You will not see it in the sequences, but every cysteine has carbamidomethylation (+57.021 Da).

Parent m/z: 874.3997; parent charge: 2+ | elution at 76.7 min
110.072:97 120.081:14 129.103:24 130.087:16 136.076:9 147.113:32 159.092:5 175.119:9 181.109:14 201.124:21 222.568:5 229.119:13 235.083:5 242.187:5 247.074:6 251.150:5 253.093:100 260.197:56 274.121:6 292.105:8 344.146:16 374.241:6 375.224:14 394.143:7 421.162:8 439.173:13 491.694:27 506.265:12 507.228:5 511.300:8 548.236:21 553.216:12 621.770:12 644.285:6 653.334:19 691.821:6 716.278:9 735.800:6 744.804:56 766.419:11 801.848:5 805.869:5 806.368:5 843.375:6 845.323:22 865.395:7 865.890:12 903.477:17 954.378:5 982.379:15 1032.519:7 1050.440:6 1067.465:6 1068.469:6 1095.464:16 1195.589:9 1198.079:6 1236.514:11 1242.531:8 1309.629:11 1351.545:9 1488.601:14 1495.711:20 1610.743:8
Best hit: HDWNYEHLFMDIK
Estimated confidence: confident
Other contenders: none
Mods: none
Intensity explained: 86%
Bond coverage: 12 of 12
Organism: Homo sapiens
Neutral mass: 1746.785 Da
Stretches of unproven order: none
Fragment assignments: 147.11 (y1) | 260.20 (y2) | 375.22 (y3) | 506.27 (y4) | 653.33 (y5) | 766.42 (y6) | 903.48 (y7) | 1032.52 (y8) | 1195.59 (y9) | 1309.63 (y10) | 1495.71 (y11) | 1610.74 (y12) | 805.87 (y12++) | 253.09 (b2) | 439.17 (b3) | 553.22 (b4) | 716.28 (b5) | 845.32 (b6) | 982.38 (b7) | 491.69 (b7++) | 1095.46 (b8) | 548.24 (b8++) | 1242.53 (b9) | 621.77 (b9++) | 1488.60 (b11) | 744.80 (b11++) | 129.10 (y1-H2O) | 130.09 (y1-NH3) | 242.19 (y2-H2O) | 235.08 (b2-H2O) | 421.16 (b3-H2O) | 735.80 (b11-H2O++) | 1067.47 (a8) | 865.40 (p-H2O++) | 865.89 (p-NH3++) | 201.12 (internal DI-CO) | 229.12 (internal DI) | 247.07 (internal MD) | 251.15 (internal HL) | 394.14 (internal FMD) | 507.23 (internal LFMD) | 110.07 (imm H) | 120.08 (imm F) | 136.08 (imm Y) | 159.09 (imm W) | 806.37 (y12++ isotope) | 1068.47 (a8 isotope)

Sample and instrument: The sample material stems from Homo sapiens. Sample details: material: kidney tissue; method: LC-MS/MS, Q Exactive HF. The protease here was trypsin. MS2 fragmentation method: HCD.